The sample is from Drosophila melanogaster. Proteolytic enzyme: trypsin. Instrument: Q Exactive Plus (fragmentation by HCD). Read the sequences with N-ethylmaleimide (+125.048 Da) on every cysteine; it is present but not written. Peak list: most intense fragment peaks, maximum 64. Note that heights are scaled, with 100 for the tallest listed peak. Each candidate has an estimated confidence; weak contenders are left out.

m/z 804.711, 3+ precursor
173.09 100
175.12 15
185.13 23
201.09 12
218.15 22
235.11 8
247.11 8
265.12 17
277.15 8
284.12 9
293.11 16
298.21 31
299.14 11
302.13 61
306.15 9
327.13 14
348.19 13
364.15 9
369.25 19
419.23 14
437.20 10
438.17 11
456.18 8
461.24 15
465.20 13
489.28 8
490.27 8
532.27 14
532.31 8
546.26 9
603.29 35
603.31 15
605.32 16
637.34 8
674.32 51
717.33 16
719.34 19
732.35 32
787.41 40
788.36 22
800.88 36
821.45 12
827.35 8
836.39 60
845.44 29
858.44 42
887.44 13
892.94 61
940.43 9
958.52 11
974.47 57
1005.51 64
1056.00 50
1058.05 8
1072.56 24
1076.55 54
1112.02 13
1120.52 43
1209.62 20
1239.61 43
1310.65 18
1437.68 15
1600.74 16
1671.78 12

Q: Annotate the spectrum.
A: {"173.09": "b2+", "201.09": "AE internal", "218.15": "y2+", "235.11": "AY internal", "265.12": "EY-CO internal", "277.15": "YL internal", "284.12": "b3-H2O+", "293.11": "EY internal", "299.14": "YY-CO internal", "302.13": "b3+", "327.13": "YY internal", "348.19": "YLA internal", "364.15": "AEY internal", "437.20": "a4+", "438.17": "EYY-H2O internal", "456.18": "EYY internal", "461.24": "y4+", "465.20": "b4+", "532.27": "y5+", "603.31": "y6+", "605.32": "y11++", "719.34": "y12++", "732.35": "y7+", "800.88": "y13++", "836.39": "y14++", "845.44": "y8+", "892.94": "y15++", "958.52": "y9+", "974.47": "y16++", "1056.00": "y17++", "1072.56": "y10+", "1112.02": "y18-NH3++", "1120.52": "y18++", "1209.62": "y11+", "1437.68": "y12+", "1600.74": "y13+", "1671.78": "y14+"}

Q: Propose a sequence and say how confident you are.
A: {"TAEYYLAYCHNLLEAANEAK": "secure"}
Likely interfering peptide: ALLAYAFALAGNQER (2+, m/z 804.43): y1+ 175.12, b2+ 185.13, b3+ 298.21, b4+ 369.25, b5+ 532.31, y4+ 546.26, y5+ 603.29, y6+ 674.32, y7+ 787.41, b8+ 821.45, y8+ 858.44, y9+ 1005.51, y10+ 1076.55, y11+ 1239.61, y12+ 1310.65